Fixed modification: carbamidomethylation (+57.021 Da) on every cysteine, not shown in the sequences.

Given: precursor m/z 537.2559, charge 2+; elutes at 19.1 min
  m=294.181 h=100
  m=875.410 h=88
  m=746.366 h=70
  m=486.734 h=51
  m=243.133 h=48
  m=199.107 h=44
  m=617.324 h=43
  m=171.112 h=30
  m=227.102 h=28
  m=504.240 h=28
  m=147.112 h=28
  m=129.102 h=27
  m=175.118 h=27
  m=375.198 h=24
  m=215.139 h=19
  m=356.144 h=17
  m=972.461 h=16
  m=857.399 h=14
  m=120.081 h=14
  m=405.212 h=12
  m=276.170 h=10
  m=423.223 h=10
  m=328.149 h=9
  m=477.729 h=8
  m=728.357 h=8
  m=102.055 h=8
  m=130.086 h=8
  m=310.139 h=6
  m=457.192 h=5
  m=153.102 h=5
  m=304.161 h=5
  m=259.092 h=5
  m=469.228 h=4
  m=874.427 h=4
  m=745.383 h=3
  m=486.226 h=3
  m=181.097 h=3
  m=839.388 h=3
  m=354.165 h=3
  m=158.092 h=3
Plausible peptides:
* TPEELQ(+0.98)AER, probability 0.99
Mods: deamidation on Q6
Error: -6.0 ppm
Matched intensity: 73%
Bond coverage: 8 of 8
From protein: Liver carboxylesterase 1 (CES1, P23141)
Location: 331-339
Protein's organism: Homo sapiens
Observed mass: 1072.497 Da
Residues the ladder does not order: none
Labelled peaks: y7 (875.41), y6 (746.37), y8^2 (486.73), int(EL) (243.13), b2 (199.11), y5 (617.32), a2 (171.11), int(PE) (227.10), y4 (504.24), y1 (175.12), y3 (375.20), int(EL-CO) (215.14), int(PEE) (356.14), y8 (972.46), y7-H2O (857.40), b3 (328.15), y8-H2O^2 (477.73), y6-H2O (728.36), E immonium (102.06), b3-H2O (310.14), b4 (457.19), y2 (304.16), int(EE) (259.09), int(PEEL) (469.23), y4-H2O (486.23), b2-H2O (181.10), y1-NH3 (158.09)

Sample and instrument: The sample was obtained from Homo sapiens. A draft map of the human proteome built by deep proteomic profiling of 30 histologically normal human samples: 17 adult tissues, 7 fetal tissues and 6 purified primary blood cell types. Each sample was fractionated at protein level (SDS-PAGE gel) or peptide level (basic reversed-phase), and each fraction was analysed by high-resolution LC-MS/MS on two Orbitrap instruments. For digestion, trypsin was used. Fragmentation was carried out by HCD.